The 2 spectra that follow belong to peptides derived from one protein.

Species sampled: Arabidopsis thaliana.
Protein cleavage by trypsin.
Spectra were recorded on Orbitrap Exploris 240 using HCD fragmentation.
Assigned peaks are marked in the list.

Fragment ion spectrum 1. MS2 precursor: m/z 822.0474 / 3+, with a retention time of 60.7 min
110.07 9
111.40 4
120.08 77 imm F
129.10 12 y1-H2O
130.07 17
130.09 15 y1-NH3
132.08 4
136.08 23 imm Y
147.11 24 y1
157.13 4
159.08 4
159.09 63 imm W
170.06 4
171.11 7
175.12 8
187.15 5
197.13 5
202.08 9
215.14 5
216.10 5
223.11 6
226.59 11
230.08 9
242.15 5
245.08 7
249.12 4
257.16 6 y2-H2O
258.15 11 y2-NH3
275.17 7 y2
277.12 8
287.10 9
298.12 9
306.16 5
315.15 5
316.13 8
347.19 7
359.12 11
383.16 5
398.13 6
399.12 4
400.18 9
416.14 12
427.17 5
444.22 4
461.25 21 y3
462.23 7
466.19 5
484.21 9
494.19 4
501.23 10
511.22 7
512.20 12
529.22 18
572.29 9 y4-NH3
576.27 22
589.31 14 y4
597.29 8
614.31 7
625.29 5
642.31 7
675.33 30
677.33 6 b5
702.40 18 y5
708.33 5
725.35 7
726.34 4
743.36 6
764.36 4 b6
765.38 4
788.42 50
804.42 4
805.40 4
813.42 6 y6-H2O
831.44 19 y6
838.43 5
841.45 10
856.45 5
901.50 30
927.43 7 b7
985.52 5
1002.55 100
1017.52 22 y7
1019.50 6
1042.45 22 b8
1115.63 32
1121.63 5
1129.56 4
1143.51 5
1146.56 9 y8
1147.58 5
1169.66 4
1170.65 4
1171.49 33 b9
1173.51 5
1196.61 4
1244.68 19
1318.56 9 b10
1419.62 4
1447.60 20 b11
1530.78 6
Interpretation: IDRYESYDEFEWEIQWQK 0.99

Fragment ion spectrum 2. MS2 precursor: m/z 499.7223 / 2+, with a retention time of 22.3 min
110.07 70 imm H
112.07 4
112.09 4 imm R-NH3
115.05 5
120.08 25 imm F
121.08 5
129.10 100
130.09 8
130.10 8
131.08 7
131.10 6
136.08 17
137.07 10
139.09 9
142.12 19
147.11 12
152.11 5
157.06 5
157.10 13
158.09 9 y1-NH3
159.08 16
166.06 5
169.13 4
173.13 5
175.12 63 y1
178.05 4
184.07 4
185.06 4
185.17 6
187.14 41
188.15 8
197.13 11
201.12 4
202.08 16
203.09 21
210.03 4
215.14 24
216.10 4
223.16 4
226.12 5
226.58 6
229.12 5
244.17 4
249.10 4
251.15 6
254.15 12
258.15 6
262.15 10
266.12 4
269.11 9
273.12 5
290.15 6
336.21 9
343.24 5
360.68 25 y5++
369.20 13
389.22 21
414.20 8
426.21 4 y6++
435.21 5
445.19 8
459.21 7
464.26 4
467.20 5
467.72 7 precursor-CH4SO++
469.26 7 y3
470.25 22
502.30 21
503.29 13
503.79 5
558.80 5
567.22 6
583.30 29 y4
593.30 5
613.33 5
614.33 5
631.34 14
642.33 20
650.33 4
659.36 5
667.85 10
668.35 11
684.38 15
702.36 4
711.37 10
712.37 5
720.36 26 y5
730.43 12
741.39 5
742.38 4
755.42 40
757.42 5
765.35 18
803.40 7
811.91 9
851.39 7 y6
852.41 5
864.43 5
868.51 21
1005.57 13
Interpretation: M(+15.99)MHNFFR 0.90; else MM(+15.99)HNFFR 0.05
Same sequence; the site is what is uncertain.
Further peaks fit a co-eluting peptide: VVHQEGDVEIVDR, charge 3, m/z 498.93; its peaks: y2 290.15, b3 336.21, y3 389.22, b4 464.26, y4 502.30, b5 593.30, y5 631.34, b6 650.33, b7 765.35, b8 864.43

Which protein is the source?
NAD(P)H-quinone oxidoreductase subunit H, chloroplastic (ndhH, P56753).

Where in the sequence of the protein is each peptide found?
MMHNFFR (153-159), IDRYESYDEFEWEIQWQK (236-253).

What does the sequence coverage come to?
Covered: 25 of 393 residues = 6%.